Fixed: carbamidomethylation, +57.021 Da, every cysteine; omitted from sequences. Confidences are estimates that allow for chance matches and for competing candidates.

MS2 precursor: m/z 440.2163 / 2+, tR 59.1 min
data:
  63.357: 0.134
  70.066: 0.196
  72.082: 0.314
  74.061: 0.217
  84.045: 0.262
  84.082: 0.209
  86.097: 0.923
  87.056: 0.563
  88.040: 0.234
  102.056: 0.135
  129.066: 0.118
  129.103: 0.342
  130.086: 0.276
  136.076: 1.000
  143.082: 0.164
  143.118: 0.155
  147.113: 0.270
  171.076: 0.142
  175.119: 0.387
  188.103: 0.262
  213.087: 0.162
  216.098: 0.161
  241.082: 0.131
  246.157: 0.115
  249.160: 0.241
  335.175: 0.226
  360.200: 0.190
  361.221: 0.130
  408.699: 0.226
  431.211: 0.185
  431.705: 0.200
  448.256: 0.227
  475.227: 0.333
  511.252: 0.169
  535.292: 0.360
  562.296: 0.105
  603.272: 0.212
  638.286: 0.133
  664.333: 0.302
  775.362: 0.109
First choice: NTESLGMK
Est. probability: 0.90
Intensity explained: 50% | Order taken from the database: N1-T2, G6-M7
Peaks accounted for: 86.097 -> imm. L/I, 87.056 -> a1, 535.292 -> y5, 129.103 -> y1-H2O, 664.333 -> y6, 130.086 -> y1-NH3, 147.113 -> y1, 84.045 -> imm. E-H2O, 188.103 -> a2, 448.256 -> y4, 335.175 -> y3, 74.061 -> imm. T, 84.082 -> imm. K-NH3, 431.705 -> precursor-NH3^2, 431.211 -> precursor-H2O^2, 216.098 -> b2, 102.056 -> imm. E

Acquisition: Experimental condition: organism: Synechococcus; treatment: cyanophage infection. Cleaved with trypsin. Instrument: Q Exactive (fragmentation by HCD).